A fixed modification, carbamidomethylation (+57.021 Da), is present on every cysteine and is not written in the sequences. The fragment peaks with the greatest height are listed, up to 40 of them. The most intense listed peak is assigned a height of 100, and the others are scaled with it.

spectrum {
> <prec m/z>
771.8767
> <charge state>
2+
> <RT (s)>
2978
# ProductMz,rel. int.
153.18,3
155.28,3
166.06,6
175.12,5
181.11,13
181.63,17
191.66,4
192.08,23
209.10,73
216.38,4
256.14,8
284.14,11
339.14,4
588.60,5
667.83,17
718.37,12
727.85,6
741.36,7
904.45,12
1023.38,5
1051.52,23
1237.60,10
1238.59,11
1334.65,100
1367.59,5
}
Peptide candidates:
  AHPWFSEVVWER (90%)
Chemical formula: C74H99N19O18 | Mass error: -1.7 ppm | Bond coverage: 5 of 11 | From protein: cAMP-dependent protein kinase type 2 (TPK2, P06245) | Protein positions: 320-331 | Organism: Saccharomyces cerevisiae
Fragment annotation: [(175.12, "y1"), (181.11, "a2"), (209.10, "b2"), (256.14, "internal PW-CO"), (284.14, "internal PW"), (667.83, "y10++"), (727.85, "y11-NH3++"), (904.45, "y7"), (1051.52, "y8"), (1237.60, "y9"), (1334.65, "y10")]

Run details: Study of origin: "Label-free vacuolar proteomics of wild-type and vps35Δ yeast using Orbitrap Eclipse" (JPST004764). Species: Saccharomyces cerevisiae. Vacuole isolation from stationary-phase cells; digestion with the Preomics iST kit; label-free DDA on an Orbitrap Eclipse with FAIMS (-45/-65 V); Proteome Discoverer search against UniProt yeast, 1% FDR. Conditions of this sample: strain: BY4741; material: isolated vacuoles; genotype: wild type; time: stationary phase. Enzyme: trypsin. The spectra come from Orbitrap Eclipse, and fragmentation was by HCD.